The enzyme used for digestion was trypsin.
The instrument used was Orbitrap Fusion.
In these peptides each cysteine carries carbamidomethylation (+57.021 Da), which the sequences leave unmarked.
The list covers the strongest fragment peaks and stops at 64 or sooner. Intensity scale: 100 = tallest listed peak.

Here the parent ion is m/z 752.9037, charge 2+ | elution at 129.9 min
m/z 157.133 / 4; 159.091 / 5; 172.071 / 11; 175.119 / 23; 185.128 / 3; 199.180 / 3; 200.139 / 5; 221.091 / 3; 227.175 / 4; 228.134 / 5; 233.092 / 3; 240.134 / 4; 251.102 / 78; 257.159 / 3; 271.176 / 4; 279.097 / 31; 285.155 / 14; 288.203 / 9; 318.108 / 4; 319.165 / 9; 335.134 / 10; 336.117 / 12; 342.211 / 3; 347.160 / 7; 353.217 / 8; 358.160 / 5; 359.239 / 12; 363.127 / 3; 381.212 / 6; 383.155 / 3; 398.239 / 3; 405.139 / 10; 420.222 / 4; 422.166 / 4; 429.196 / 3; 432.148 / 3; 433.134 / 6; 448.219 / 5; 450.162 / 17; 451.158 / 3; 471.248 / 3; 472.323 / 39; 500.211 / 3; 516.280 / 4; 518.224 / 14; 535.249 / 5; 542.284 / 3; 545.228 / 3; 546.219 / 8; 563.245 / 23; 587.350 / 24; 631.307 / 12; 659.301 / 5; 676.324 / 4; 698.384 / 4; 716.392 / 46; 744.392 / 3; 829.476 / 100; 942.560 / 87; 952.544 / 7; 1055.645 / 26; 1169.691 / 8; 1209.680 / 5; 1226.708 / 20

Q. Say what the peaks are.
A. int(LA-28) = 157.133; int(GN) = 172.071; y1 = 175.119; int(LA) = 185.128; int(LL-28) = 199.180; int(NL-28) = 200.139; int(YG) = 221.091; int(LL) = 227.175; int(NL) = 228.134; a2 = 251.102; y2-17 = 271.176; b2 = 279.097; int(GNL) = 285.155; y2 = 288.203; b3-18 = 318.108; int(YGN) = 335.134; b3 = 336.117; y3-17 = 342.211; int(LED) = 358.160; y3 = 359.239; int(GNLL) = 398.239; a4 = 422.166; int(EDLA) = 429.196; b4-18 = 432.148; b4-17 = 433.134; int(YGNL) = 448.219; b4 = 450.162; y4 = 472.323; a5 = 535.249; b5-17 = 546.219; b5 = 563.245; y5 = 587.350; b6-17 = 659.301; b6 = 676.324; y6-18 = 698.384; y6 = 716.392; prec-17^2 = 744.392; y7 = 829.476; y8 = 942.560; y9 = 1055.645; y10 = 1169.691; y11-17 = 1209.680; y11 = 1226.708

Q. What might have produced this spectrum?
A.
* DYGNLLLEDLAIR (prob. 99%)

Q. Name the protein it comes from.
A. Small ribosomal subunit protein uS3 (rpsC, Q5LW56, Ruegeria pomeroyi), residues 28 to 40.

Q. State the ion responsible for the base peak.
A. That's y7 at m/z 829.476, in other words the last 7 residues (LEDLAIR), charge 1+.

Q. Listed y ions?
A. y1, y2, y3, y4, y5, y6, y7, y8, y9, y10 and y11.